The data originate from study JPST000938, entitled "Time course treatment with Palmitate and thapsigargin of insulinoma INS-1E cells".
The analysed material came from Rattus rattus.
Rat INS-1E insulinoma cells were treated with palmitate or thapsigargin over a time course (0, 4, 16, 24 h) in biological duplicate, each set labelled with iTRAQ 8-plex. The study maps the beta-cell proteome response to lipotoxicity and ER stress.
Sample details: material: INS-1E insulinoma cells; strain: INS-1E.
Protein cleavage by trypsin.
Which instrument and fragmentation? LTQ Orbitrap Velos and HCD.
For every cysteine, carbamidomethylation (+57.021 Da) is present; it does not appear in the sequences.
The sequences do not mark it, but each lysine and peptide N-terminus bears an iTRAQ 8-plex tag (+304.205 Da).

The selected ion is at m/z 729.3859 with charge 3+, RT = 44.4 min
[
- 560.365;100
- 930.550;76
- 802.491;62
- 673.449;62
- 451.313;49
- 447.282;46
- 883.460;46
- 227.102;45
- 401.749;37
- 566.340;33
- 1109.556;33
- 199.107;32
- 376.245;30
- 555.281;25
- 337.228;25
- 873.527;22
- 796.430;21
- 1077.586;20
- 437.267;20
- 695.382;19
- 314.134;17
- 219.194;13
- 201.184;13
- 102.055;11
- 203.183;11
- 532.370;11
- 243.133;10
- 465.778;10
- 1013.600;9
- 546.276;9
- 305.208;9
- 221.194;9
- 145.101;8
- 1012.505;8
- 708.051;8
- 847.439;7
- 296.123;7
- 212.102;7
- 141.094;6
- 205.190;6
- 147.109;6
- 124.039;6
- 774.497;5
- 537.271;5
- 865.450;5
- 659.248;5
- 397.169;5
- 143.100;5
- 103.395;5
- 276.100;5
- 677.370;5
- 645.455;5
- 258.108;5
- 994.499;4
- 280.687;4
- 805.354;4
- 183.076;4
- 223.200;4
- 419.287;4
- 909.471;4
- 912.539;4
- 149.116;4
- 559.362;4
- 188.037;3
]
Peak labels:
- 451.313: y1 +K
- 566.340: y2 +D
- 695.382: y3 +E
- 796.430: y4 +T
- 883.460: y5 +S
- 1012.505: y6 +E
- 1109.556: y7 +P
- 555.281: y7(2+)
- 376.245: b1 +A
- 447.282: b2 +A
- 560.365: b3 +L
- 673.449: b4 +L
- 802.491: b5 +E
- 873.527: b6 +A
- 930.550: b7 +G
- 1077.586: b8 +M[Oxidation]
- 677.370: y3-H2O
- 865.450: y5-H2O
- 994.499: y6-H2O
- 546.276: y7-H2O(2+)
- 912.539: b7-H2O
- 419.287: a2
- 532.370: a3
- 645.455: a4
- 774.497: a5
- 708.051: parent-CH4SO(3+)
- 199.107: internal PE-CO
- 227.102: internal PE
- 243.133: internal LE
- 258.108: internal EAG
- 276.100: internal AGM[Oxidation]
- 296.123: internal PES-H2O
- 314.134: internal PES
- 659.248: internal PESTED
- 102.055: immonium E
- 305.208: tag ion
Best hit: AALLEAGM[Oxidation]PESTEDK (99%)
Theoretical neutral mass: 2185.1398 Da
Precursor mass error: -1.8 ppm
Matched intensity: 78%
Source protein: (E3-independent) E2 ubiquitin-conjugating enzyme (Ube2o, A0A8I6A0W6)
Measured neutral mass: 2185.136 Da
Order not shown by the fragments: none